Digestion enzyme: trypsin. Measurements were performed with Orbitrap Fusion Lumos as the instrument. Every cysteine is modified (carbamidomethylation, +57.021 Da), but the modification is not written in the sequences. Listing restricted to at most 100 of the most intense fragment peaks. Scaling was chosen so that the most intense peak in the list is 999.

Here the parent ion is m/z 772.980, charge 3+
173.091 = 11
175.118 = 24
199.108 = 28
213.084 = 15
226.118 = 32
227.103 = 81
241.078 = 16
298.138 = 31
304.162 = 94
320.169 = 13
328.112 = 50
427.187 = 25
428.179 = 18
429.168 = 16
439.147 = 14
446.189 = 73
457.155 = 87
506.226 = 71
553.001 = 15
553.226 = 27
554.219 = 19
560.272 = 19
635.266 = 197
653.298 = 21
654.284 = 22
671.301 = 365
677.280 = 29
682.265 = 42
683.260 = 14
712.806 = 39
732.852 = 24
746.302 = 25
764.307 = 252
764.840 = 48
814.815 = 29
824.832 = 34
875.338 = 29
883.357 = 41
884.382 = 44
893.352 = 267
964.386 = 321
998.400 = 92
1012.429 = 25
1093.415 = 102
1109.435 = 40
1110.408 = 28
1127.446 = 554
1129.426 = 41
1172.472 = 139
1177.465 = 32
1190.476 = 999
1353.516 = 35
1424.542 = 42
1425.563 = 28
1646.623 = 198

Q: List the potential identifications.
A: KSDDPQPDDEPEAEEESDER
Confidence in the match: 99%

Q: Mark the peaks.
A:
y1+	175.118
y2+	304.162
y4+	506.226
y5+	635.266
y6+	764.307
y7+	893.352
y8+	964.386
y9+	1093.415
y10+	1190.476
y14+	1646.623
b4+	446.189
b6+	671.301
b9+	998.400
b10+	1127.446
b12++	677.280
b13++	712.806
y6-H2O+	746.302
y7-H2O+	875.338
y10-H2O+	1172.472
y14-H2O++	814.815
b2-NH3+	199.108
b4-H2O+	428.179
b4-NH3+	429.168
b6-H2O+	653.298
b6-NH3+	654.284
b10-H2O+	1109.435
b10-NH3+	1110.408
int. PQ	226.118
int. EP	227.103
int. PEA	298.138
int. DDP	328.112
int. PDDE	457.155
int. PQPDD	553.226
int. PQPDDE	682.265

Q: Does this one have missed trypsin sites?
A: 1 missed: after K1.

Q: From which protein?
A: SD17909p (Cnx99A, Q86P47), residues 601 to 620.

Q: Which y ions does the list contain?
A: y1, y2, y4, y5, y6, y7, y8, y9, y10 and y14.